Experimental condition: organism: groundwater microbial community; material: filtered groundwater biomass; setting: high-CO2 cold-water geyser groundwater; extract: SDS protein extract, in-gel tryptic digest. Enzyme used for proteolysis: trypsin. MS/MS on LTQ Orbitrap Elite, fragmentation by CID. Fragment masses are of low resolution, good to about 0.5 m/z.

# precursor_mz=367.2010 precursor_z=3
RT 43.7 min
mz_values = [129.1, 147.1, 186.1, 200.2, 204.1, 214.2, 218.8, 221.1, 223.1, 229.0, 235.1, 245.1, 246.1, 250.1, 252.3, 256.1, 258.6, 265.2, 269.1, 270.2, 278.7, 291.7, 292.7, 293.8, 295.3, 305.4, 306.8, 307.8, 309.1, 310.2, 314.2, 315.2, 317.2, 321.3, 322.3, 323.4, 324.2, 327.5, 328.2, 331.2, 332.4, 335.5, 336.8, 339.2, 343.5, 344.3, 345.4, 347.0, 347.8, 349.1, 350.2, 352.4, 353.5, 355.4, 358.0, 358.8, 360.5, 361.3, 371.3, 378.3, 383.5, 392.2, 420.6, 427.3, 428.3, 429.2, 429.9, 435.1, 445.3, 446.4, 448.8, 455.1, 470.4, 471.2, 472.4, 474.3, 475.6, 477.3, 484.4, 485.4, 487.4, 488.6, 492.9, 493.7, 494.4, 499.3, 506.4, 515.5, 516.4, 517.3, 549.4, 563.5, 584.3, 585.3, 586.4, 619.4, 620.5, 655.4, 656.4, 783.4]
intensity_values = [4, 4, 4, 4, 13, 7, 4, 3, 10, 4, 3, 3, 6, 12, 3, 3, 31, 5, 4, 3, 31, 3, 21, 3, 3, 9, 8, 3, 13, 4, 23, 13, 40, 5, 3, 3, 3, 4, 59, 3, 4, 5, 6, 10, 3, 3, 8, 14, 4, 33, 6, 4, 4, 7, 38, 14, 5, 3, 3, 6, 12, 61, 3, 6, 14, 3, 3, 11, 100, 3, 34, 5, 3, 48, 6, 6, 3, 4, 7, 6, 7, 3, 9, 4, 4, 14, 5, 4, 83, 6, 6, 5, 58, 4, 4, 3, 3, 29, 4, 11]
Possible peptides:
1. QQDVLAQAAR 0.98
PTMs: none; Matched intensity: 51%; Cleavages seen: 5 of 9; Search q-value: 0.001; Order not shown by the fragments: Q1-V4, A9-R10
Interpreted peaks:
223.1	y4^2
246.1	y2
258.6	y5^2
292.7	b5^2
317.2	y3
328.2	b6^2
392.2	b7^2
445.3	y4
446.4	y4+i
471.2	b4
472.4	b4+i
499.3	y5-NH3
516.4	y5
517.3	y5+i
584.3	b5
585.3	b5+i
655.4	b6
656.4	b6+i
783.4	b7